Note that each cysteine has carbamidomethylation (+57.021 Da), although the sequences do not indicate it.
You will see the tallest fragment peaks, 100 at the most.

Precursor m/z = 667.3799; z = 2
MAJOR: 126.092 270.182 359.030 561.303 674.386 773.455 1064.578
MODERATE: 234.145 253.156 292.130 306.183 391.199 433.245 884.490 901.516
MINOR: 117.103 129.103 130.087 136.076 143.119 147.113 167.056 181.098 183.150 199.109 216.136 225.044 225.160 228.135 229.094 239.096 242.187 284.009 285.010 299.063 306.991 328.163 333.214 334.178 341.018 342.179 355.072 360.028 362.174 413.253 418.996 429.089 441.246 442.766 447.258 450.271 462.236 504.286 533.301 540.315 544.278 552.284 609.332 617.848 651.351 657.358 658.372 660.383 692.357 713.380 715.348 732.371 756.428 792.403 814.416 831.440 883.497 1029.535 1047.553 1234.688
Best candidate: VK(ac)YQVINNVSK, probability 60% / (ac)-VKYQVINNVSK, probability 35%
Too few site-determining ions to place the modification firmly.
Taxon: Homo sapiens
Interpreted peaks, assuming the first: 147.11 [y1 +K], 234.15 [y2 +S], 333.21 [y3 +V], 447.26 [y4 +N], 674.39 [y6 +IN], 901.52 [y8 +QV], 1064.58 [y9 +Y], 1234.69 [y10 +K(ac)], 617.85 [y10^2], 270.18 [b2 +VK(ac)], 433.25 [b3 +Y], 561.30 [b4 +Q], 773.46 [b6 +VI], 129.10 [y1-H2O], 130.09 [y1-NH3], 216.14 [y2-H2O], 657.36 [y6-NH3], 883.50 [y8-H2O], 884.49 [y8-NH3], 1047.55 [y9-NH3], 609.33 [y10-NH3^2], 253.16 [b2-NH3], 544.28 [b4-NH3], 756.43 [b6-NH3], 242.19 [a2], 658.37 [parent-H2O^2], 228.14 [int. QV], 229.09 [int. NN], 292.13 [int. YQ], 306.18 [int. K(ac)Y-CO], 328.16 [int. NNV], 334.18 [int. K(ac)Y], 342.18 [int. INN], 391.20 [int. YQV], 441.25 [int. VINN], 462.24 [int. K(ac)YQ], 504.29 [int. YQVI], 126.09 [imm(K(ac)-NH3)], 136.08 [imm(Y)], 143.12 [imm(K(ac))]

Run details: The sample originates from Homo sapiens. The peptides result from digestion with trypsin. Fragmentation used: HCD.